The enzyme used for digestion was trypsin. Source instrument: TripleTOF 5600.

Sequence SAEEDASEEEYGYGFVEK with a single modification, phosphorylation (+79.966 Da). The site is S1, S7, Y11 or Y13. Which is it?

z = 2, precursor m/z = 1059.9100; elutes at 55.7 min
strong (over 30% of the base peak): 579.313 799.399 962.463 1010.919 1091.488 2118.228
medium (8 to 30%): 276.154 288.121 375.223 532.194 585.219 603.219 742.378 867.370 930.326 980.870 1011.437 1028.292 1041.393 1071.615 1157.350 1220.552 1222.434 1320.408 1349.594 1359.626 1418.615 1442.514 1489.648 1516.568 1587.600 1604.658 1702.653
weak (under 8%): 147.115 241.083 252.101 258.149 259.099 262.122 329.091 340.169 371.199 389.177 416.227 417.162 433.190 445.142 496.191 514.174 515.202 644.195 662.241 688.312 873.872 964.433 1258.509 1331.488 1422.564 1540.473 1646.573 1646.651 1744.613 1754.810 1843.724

Agreement with y8 at 962.463, y9 at 1091.488 and y10 at 1220.552 is found for S7 but not for Y11. S7 accounts for y12 at 1516.568, y13 at 1587.600 and y14 at 1702.653, which S1 cannot do. The observation of y7 at 799.399, y8 at 962.463 and y9 at 1091.488 is consistent with S7 and inconsistent with Y13. Answer: S7 (SAEEDAS(ph)EEEYGYGFVEK).

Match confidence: high, 99%
Interpreted peaks: 147.115 is y1; 276.154 is y2; 375.223 is y3; 579.313 is y5; 742.378 is y6; 799.399 is y7; 962.463 is y8; 1091.488 is y9; 1220.552 is y10; 1349.594 is y11; 1516.568 is y12; 1587.600 is y13; 1702.653 is y14; 980.870 is y16^2; 288.121 is b3; 417.162 is b4; 532.194 is b5; 603.219 is b6; 1028.292 is b9; 1157.350 is b10; 1320.408 is b11; 1540.473 is b13; 1744.613 is b15; 258.149 is y2-H2O; 1418.615 is y12-H3PO4; 1489.648 is y13-H3PO4; 1604.658 is y14-H3PO4; 867.370 is y15-H3PO4^2; 514.174 is b5-H2O; 585.219 is b6-H2O; 930.326 is b9-H3PO4; 1222.434 is b11-H3PO4; 1442.514 is b13-H3PO4; 1010.919 is p-H3PO4^2